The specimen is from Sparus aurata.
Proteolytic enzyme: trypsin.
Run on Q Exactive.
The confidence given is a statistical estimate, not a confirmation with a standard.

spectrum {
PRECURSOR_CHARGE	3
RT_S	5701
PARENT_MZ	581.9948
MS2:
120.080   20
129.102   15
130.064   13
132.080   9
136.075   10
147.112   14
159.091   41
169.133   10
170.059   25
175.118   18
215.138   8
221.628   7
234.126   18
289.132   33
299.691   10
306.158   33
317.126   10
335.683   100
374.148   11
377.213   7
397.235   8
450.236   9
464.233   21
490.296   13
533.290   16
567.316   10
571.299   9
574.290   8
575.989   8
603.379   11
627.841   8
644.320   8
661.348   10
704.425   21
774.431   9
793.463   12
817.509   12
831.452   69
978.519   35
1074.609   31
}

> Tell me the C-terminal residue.
R (arginine).

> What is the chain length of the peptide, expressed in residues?
Residues: 14.

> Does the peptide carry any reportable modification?
The answer is no.

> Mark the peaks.
175.118 y1; 377.213 y3; 490.296 y4; 603.379 y5; 704.425 y6; 817.509 y7; 1074.609 y9; 221.628 b3++; 335.683 b5++; 464.233 b7++; 571.299 b9++; 627.841 b10++; 575.989 parent-H2O+++

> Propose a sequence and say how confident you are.
RRELDQELTILTTR
Assignment confidence: 99%
Probable second peptide in the scan: WFGLQGTVEK (2+), giving 147.112 y1; 533.290 y5; 661.348 y6; 774.431 y7; 831.452 y8; 978.519 y9